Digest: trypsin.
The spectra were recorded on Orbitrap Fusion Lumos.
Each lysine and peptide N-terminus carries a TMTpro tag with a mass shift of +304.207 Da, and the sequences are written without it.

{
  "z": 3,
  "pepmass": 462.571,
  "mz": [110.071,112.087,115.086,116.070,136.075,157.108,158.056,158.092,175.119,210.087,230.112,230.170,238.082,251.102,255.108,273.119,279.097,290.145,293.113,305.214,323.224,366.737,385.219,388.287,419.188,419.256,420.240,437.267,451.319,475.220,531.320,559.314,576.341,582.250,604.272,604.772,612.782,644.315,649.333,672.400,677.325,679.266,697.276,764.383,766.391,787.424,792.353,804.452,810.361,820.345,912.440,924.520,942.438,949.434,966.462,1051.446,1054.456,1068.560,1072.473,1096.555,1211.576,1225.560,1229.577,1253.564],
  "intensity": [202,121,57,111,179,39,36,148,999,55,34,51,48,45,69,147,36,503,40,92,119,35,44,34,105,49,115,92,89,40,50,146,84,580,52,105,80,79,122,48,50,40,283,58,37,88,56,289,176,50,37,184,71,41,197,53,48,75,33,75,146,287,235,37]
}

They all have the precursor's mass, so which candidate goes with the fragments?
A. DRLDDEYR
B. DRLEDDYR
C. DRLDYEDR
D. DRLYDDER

DRLDYEDR (C). The counts of b and y ions that match are 9 for A, 7 for B, 12 for C and 8 for D.

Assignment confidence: almost certain, 99%
Peaks accounted for: 175.119 = y1+; 290.145 = y2+; 419.188 = y3+; 582.250 = y4+; 697.276 = y5+; 810.361 = y6+; 966.462 = y7+; 420.240 = b1+; 576.341 = b2+; 804.452 = b4+; 1096.555 = b6+; 1211.576 = b7+; 157.108 = y1-H2O+; 158.092 = y1-NH3+; 273.119 = y2-NH3+; 679.266 = y5-H2O+; 792.353 = y6-H2O+; 949.434 = y7-NH3+; 475.220 = y7-NH3++; 559.314 = b2-NH3+; 672.400 = b3-NH3+; 787.424 = b4-NH3+; 1068.560 = a6+; 251.102 = int. DY-CO; 279.097 = int. DY; 293.113 = int. YE; 385.219 = int. RLD; 112.087 = Imm-R-NH3; 136.075 = Imm-Y; 305.214 = intact tag